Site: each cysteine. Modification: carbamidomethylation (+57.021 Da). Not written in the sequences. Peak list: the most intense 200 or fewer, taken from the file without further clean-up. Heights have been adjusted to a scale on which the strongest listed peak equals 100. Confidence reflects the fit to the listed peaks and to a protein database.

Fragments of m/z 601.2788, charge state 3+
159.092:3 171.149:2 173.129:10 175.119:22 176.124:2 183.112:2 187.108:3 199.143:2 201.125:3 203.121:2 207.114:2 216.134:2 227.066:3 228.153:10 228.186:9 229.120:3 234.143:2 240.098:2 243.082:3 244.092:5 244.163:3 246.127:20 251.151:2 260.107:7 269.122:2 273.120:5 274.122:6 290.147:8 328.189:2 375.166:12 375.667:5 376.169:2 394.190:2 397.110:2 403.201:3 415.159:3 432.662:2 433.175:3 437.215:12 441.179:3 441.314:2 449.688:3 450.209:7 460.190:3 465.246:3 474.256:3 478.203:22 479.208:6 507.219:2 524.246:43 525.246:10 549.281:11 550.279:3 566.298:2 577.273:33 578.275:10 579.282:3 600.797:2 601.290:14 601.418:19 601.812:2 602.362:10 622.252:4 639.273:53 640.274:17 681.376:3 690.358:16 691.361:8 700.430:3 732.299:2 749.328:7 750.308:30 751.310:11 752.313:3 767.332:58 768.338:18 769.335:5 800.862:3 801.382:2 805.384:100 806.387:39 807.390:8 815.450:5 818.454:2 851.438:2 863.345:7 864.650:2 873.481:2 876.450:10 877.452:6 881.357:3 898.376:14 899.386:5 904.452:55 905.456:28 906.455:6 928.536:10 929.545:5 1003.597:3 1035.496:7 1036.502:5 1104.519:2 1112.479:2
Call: [-17.0265]-QQTHVLDVMQDSFDR (99%)
Modified residues: cyclisation to pyroglutamate on the N-terminus
Elemental formula: C76H116N22O27S
Monoisotopic mass: 1800.8101 Da
Mass error: +2.5 ppm
Share of listed intensity explained: 76%
Bonds covered: 12 of 14
Source protein: Clusterin (CLU, Q29482)
Protein positions: 167-181
Precursor neutral mass: 1800.815 Da
Peak assignments: y1 at 175.119; y1 iso1 at 176.124; internal LD-CO at 201.125; internal LD at 229.120; b2 at 240.098; internal QD at 244.092; internal MQ at 260.107; y2-NH3 at 273.120; y2 at 290.147; internal VLD at 328.189; y6-H2O 2+ at 375.166; y6-H2O 2+ iso1 at 375.667; y6-H2O 2+ iso2 at 376.169; b7-H2O 2+ at 394.190; y3 at 437.215; y7-NH3 2+ at 441.179; y7 2+ at 449.688; a4 at 450.209; b4-H2O at 460.190; internal HVLD at 465.246; b4 at 478.203; b4 iso1 at 479.208; y4-NH3 at 507.219; y4 at 524.246; y4 iso1 at 525.246; a5 at 549.281; b5 at 577.273; b5 iso1 at 578.275; b5 iso2 at 579.282; y5-NH3 at 622.252; y5 at 639.273; y5 iso1 at 640.274; b6 at 690.358; b6 iso1 at 691.361; y6-H2O at 749.328; y6-NH3 at 750.308; y6-NH3 iso1 at 751.310; y6-NH3 iso2 at 752.313; y6 at 767.332; y6 iso1 at 768.338; y6 iso2 at 769.335; b7 at 805.384; b7 iso1 at 806.387; b7 iso2 at 807.390; y7 at 898.376; y7 iso1 at 899.386; b8 at 904.452; b8 iso1 at 905.456; b8 iso2 at 906.455; b9 at 1035.496; b9 iso1 at 1036.502

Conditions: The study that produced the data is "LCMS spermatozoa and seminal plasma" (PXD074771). Derived from Equus caballus. Sample details: material: seminal plasma. Enzyme: trypsin. Precursors were fragmented using HCD; instrument: Q Exactive HF.